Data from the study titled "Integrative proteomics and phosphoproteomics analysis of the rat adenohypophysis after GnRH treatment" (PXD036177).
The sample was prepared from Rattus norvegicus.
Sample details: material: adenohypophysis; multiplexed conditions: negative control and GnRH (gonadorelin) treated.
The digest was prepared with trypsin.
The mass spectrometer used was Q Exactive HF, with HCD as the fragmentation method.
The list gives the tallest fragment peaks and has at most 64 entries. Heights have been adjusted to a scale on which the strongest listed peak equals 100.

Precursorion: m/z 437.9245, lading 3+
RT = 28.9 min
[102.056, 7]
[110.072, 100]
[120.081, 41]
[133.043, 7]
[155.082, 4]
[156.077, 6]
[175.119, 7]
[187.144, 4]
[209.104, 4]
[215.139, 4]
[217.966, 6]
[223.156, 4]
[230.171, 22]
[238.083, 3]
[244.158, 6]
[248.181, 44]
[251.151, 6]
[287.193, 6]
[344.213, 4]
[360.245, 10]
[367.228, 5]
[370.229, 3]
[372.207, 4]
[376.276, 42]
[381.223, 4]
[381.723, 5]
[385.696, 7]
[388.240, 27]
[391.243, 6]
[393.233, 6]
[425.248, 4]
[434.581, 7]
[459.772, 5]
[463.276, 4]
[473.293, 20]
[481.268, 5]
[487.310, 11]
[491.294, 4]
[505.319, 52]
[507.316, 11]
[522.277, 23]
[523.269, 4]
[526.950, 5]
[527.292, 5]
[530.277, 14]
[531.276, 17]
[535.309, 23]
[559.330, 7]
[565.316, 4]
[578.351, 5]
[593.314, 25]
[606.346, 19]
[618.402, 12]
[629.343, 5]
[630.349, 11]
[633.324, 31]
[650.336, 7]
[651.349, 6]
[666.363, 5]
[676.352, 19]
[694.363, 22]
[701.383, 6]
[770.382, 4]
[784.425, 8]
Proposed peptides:
* [+229.1629]-YEATLEK[+229.1629] [99%]
Modifications: a TMT 6/10/11-plex tag on the N-terminus and a TMT 6/10/11-plex tag on K7
Calculated mass: 1310.7488 Da
Matched intensity: 31%
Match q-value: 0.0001
Observed mass: 1310.752 Da
Interpreted peaks:
[102.056, 7] Imm-E
[110.072, 100] ?
[120.081, 41] ?
[133.043, 7] ?
[155.082, 4] ?
[156.077, 6] ?
[175.119, 7] ?
[187.144, 4] ?
[209.104, 4] ?
[215.139, 4] ?
[217.966, 6] ?
[223.156, 4] ?
[230.171, 22] cleaved tag
[238.083, 3] ?
[244.158, 6] y2-H2O(2+)
[248.181, 44] ?
[251.151, 6] ?
[287.193, 6] ?
[344.213, 4] ?
[360.245, 10] ?
[367.228, 5] ?
[370.229, 3] ?
[372.207, 4] ?
[376.276, 42] y1
[381.223, 4] ?
[381.723, 5] ?
[385.696, 7] ?
[388.240, 27] ?
[391.243, 6] ?
[393.233, 6] b1
[425.248, 4] ?
[434.581, 7] ?
[459.772, 5] ?
[463.276, 4] ?
[473.293, 20] ?
[481.268, 5] ?
[487.310, 11] y2-H2O
[491.294, 4] ?
[505.319, 52] y2
[507.316, 11] ?
[522.277, 23] b2
[523.269, 4] ?
[526.950, 5] ?
[527.292, 5] ?
[530.277, 14] ?
[531.276, 17] ?
[535.309, 23] ?
[559.330, 7] ?
[565.316, 4] a3
[578.351, 5] ?
[593.314, 25] b3
[606.346, 19] ?
[618.402, 12] y3
[629.343, 5] ?
[630.349, 11] ?
[633.324, 31] ?
[650.336, 7] ?
[651.349, 6] ?
[666.363, 5] a4
[676.352, 19] b4-H2O
[694.363, 22] b4
[701.383, 6] ?
[770.382, 4] ?
[784.425, 8] ?